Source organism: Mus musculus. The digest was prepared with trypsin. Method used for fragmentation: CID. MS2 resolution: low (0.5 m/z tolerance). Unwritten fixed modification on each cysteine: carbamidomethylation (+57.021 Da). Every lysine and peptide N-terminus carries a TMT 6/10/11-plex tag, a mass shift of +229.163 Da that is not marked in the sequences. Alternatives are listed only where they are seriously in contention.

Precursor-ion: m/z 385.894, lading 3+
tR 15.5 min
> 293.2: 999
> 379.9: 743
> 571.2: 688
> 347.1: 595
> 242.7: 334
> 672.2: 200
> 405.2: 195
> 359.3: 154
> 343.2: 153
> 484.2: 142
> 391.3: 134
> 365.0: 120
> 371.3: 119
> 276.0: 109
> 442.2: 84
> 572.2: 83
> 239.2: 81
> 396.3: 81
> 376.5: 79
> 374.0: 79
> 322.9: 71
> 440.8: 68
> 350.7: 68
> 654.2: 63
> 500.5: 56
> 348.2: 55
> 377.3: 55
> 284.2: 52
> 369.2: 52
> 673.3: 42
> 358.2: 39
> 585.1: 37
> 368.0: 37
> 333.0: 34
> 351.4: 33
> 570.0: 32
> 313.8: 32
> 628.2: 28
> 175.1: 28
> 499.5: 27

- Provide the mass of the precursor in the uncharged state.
  M = (m/z − 1.00728) × 3 = 1154.660 Da.

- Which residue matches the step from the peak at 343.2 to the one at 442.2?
  The residue matching the gap of 99.0 is valine (V), residue mass 99.1.

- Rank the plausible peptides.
  LVETHATR
Estimated confidence: secure

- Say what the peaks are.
  175.1: y1 | 242.7: y4^2+ | 276.0: y2 | 293.2: y5^2+ | 343.2: b1 | 347.1: y3 | 379.9: prec-H2O^3+ | 396.3: b5-H2O^2+ | 405.2: b5^2+ | 440.8: b6^2+ | 442.2: b2 | 484.2: y4 | 571.2: b3 | 572.2: b3 isotope | 585.1: y5 | 672.2: b4 | 673.3: b4 isotope

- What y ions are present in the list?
  y1, y2, y3, y4 and y5.